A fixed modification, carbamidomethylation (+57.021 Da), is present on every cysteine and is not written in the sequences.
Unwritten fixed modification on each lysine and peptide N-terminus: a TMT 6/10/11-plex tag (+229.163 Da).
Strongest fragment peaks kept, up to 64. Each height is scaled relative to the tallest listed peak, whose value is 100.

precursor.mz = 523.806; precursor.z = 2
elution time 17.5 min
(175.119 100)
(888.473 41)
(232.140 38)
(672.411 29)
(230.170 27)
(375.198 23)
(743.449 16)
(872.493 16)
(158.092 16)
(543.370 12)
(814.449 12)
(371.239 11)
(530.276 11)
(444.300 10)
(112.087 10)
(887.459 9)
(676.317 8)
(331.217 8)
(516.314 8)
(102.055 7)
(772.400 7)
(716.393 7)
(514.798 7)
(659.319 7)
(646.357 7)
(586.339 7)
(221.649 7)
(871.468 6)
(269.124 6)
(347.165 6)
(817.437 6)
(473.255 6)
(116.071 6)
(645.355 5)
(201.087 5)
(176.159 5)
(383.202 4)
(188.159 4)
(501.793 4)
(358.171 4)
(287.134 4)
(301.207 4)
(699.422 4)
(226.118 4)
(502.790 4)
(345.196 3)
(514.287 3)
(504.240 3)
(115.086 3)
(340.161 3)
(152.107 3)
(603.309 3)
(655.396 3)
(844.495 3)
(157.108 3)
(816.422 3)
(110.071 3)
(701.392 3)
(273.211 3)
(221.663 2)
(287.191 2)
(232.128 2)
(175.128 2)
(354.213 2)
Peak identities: {"y1 +R": 175.119, "y3 +AE": 375.198, "y4 +E": 504.240, "y5 +V": 603.309, "y6 +L": 716.393, "b1 +T": 331.217, "b2 +L": 444.300, "b3 +V": 543.370, "b4 +E": 672.411, "b5 +A": 743.449, "b6 +E": 872.493, "y1-H2O": 157.108, "y1-NH3": 158.092, "y2-NH3": 287.134, "y3-NH3": 358.171, "a6": 844.495, "precursor-H2O^2+": 514.798, "EA internal": 201.087, "E immonium": 102.055, "R-NH3 immonium": 112.087, "intact tag": 230.170}
Putative peptide: TLVEAER
Probability correct: 0.99
Mods: only the fixed ones
Elemental formula: C42[13C]4H80N11[15N]O15
Theoretical neutral mass: 1045.5971 Da
Matched intensity: 52%
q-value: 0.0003
Precursor neutral mass: 1045.597 Da
Probably mixed in: NADELVR (2+, m/z 523.30): y4 516.314, b3 530.276, b4 659.319, b5 772.400, b6 871.468

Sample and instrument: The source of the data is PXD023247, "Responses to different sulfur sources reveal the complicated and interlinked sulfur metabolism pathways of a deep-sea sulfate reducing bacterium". The analysed material came from Oceanidesulfovibrio marinus. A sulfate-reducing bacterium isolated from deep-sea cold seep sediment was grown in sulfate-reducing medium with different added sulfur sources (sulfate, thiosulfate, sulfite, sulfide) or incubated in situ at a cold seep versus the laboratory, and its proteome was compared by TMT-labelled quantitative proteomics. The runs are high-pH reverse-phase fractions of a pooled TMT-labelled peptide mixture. Sample conditions: run type: fraction series; strain: CS1; material: cells. The proteins underwent trypsin digestion. Spectra were acquired by HCD fragmentation; the instrument was Q Exactive Plus.